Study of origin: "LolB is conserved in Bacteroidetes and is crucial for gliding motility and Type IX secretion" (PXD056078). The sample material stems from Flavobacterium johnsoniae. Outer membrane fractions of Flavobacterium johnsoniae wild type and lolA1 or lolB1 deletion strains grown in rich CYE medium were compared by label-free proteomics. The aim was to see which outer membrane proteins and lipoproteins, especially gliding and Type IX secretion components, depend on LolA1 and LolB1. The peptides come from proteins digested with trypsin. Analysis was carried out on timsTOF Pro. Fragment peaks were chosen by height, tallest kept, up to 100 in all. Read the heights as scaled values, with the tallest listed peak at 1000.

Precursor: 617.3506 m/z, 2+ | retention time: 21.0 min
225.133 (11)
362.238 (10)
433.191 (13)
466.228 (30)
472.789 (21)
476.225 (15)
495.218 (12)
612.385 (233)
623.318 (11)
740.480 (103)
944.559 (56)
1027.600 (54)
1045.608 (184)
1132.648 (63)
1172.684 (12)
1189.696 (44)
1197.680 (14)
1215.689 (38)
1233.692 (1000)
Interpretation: TSTGFKPIVQR
Reliability: 99%
Other contenders: none
PTMs: none
Calculated monoisotopic mass: 1232.6877 Da
Mass error: -0.9 ppm
Matched intensity: 89%
Bond coverage: 5 of 10
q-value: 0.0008
Source protein: TonB-dependent receptor, plug (Fjoh_0928, A5FLE9)
Measured neutral mass: 1232.687 Da
Specificity: one end was not made by the enzyme
Labelled peaks: y8^2 (472.789), y5 (612.385), y6 (740.480), y8 (944.559), y9-18 (1027.600), y9 (1045.608), y10 (1132.648), p (1233.692)